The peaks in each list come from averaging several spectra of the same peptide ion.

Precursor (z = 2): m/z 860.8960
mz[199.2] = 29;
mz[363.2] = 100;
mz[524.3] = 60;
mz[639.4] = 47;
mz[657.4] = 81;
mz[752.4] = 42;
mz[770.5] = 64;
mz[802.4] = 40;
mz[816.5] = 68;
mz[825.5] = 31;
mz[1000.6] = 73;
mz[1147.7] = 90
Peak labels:
m/z 363.2: b3-H2O
m/z 524.3: y4
m/z 639.4: b5-H2O
m/z 657.4: b5
m/z 752.4: b6-H2O
m/z 770.5: b6
Candidate sequences:
* ENHEFLASVGLDDM[Oxidation]K (0.60)
* other (0.40)

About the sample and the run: Taxon: Zea mays. Ion dissociation was performed by HCD. Fragment m/z values are accurate only to about 0.5.